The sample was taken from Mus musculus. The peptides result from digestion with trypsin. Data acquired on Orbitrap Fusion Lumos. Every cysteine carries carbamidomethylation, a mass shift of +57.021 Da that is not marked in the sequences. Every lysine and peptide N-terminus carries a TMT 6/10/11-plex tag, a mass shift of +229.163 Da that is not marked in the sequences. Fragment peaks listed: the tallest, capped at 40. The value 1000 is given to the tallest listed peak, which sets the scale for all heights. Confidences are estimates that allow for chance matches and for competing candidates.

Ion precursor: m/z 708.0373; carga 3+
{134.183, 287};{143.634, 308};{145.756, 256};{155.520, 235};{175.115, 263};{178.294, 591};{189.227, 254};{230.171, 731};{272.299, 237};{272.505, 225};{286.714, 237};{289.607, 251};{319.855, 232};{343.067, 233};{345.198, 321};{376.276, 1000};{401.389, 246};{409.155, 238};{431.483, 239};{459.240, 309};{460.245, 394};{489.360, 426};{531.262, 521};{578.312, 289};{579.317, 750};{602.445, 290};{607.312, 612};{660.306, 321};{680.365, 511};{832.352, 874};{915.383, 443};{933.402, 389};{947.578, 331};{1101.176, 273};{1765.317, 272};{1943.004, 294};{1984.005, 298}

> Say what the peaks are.
376.276 is y1, 489.360 is y2, 602.445 is y3, 345.198 is b1, 531.262 is b3, 660.306 is b4, 832.352 is b6, 933.402 is b7, 915.383 is b7-H2O, 230.171 is cleaved tag

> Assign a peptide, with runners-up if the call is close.
DADEGDTLANSSDLLK
Confidence: almost certain

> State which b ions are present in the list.
b1, b3, b4, b6 and b7.